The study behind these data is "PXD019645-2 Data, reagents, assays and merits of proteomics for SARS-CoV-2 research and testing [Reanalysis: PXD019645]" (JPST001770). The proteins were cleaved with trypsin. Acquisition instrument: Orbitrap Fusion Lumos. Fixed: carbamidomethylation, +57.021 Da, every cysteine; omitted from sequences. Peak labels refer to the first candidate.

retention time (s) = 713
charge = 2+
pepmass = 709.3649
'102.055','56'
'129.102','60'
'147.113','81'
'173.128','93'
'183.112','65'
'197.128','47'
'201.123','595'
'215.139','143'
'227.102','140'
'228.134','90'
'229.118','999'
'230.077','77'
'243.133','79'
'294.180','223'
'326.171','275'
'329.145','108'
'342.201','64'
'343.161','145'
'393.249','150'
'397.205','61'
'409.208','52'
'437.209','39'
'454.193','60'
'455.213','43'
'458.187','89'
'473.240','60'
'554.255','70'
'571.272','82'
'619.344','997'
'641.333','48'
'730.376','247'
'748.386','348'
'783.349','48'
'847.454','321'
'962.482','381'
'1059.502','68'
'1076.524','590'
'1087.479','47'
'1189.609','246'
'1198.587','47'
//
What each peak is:
- 229.118: b2
- 619.344: y5
- 201.123: a2
- 1076.524: y9
- 962.482: y8
- 748.386: y6
- 847.454: y7
- 326.171: int VEP
- 730.376: y6-H2O
- 1189.609: y10
- 294.180: y2
- 393.249: y3
- 343.161: int IND
- 215.139: int EI-CO
- 227.102: int EP
- 329.145: int NDV
- 228.134: int IN
- 458.187: int NDVE
- 571.272: b5
- 147.113: y1
- 243.133: int EI
- 230.077: int ND
- 1059.502: y9-NH3
- 342.201: b3
- 473.240: int PEVF
- 129.102: y1-H2O
- 102.055: imm. E
- 455.213: int VEPE
Assignment: VEINDVEPEVFK (almost certain, 99%)
Chemical formula: C64H100N14O22; Bonds covered: 9 of 11; Precursor neutral mass: 1416.715 Da; Stretches of unproven order: V1-E2, P8-E9